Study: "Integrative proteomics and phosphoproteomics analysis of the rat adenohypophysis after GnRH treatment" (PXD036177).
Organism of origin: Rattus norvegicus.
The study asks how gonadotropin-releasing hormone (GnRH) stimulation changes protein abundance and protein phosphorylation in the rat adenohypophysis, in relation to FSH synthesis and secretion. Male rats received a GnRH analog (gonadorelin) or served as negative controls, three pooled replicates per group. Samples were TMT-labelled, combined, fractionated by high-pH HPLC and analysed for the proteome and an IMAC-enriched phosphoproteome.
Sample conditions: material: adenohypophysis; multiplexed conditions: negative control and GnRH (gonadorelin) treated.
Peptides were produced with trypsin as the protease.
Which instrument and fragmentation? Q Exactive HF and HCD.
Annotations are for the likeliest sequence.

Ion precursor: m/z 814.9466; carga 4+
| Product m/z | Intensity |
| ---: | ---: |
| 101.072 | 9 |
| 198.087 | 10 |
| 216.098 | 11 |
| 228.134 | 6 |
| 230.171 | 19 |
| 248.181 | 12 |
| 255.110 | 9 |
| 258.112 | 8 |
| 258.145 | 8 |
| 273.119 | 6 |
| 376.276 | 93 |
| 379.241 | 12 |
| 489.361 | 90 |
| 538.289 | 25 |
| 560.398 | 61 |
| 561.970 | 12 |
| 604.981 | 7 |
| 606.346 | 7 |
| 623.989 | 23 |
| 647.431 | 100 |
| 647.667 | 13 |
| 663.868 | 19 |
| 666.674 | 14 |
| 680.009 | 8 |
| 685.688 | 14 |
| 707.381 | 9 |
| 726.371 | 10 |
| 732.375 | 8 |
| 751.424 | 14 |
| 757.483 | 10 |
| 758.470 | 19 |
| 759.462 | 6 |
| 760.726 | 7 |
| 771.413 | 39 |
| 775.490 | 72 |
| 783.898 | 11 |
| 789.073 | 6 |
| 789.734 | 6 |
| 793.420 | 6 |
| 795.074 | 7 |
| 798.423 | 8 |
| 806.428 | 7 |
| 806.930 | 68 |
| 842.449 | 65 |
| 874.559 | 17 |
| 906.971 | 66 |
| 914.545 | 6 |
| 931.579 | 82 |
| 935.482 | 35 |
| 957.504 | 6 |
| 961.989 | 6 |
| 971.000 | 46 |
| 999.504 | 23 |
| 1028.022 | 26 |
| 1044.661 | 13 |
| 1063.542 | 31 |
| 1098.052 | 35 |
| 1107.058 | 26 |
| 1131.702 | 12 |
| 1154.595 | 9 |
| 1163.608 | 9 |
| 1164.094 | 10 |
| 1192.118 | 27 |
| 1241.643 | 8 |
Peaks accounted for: y1 (376.276), y2 (489.361), y3 (560.398), y4 (647.431), y5 (775.490), y6 (874.559), y7 (931.579), y8 (1044.661), y9 (1131.702), b10^2 (663.868), b11^2 (707.381), b12^2 (771.413), b13^2 (806.930), b14^2 (842.449), b15^2 (906.971), b16^2 (935.482), b17^2 (971.000), b18^2 (999.504), b19^2 (1028.022), b20^2 (1063.542), b21^2 (1107.058), b22^2 (1163.608), b23^2 (1192.118), b24^2 (1241.643), y5-H2O (757.483), y5-NH3 (758.470), y5-H2O^2 (379.241), y7-NH3 (914.545), y19-NH3^2 (957.504), b13-NH3^2 (798.423), b17-H2O^2 (961.989), b21-H2O^2 (1098.052), b22-H2O^2 (1154.595), SQ-H2O internal (198.087), SQ internal (216.098), VQ internal (228.134), VAS internal (258.145), GGAS internal (273.119), immonium Q (101.072), whole tag (230.171)
Proposed sequence: [TMT6plex]-ELTRPVASQDSQAAEGAGGASLGVQSALK[TMT6plex]
P(correct): 0.99
Formula: C132[13C]8H236N38[15N]2O48; Share of listed intensity explained: 83%; Neutral mass: 3255.757 Da; Order taken from the database: E1-D10